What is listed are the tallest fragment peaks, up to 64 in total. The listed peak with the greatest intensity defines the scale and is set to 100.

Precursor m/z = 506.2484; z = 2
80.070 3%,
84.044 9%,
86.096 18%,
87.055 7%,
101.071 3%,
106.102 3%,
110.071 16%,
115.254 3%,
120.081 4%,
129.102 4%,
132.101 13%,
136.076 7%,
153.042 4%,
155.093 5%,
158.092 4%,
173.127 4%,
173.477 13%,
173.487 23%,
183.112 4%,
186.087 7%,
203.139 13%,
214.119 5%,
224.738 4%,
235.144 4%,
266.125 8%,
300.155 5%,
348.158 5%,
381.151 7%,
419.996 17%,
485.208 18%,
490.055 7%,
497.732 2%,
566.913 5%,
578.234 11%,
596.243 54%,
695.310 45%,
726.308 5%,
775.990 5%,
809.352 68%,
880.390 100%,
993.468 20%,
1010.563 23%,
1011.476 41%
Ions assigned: 132.101 = y1, 203.139 = y2, 266.125 = b2, 381.151 = b3, 596.243 = b5, 695.310 = b6, 348.158 = b6++, 809.352 = b7, 880.390 = b8, 300.155 = y3-NH3, 578.234 = b5-H2O, 497.732 = prec-NH3++, 158.092 = internal NA-CO, 186.087 = internal NA, 214.119 = internal VN, 84.044 = Q-NH3 immonium, 86.096 = L/I immonium, 87.055 = N immonium, 101.071 = Q immonium, 110.071 = H immonium
Rank 1: HQDSQVNAL
Conf.: very high
Mods: none
Explained intensity: 64%
Cleavages seen: 6 of 8
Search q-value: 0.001
Protein: Target of rapamycin complex subunit LST8 (MLST8, Q9BVC4)
Location: 40-48
Protein's organism: Homo sapiens

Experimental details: Species of origin: Homo sapiens. Digestion: none; peptides measured without protease treatment. Tandem mass spectra were obtained on Orbitrap Fusion.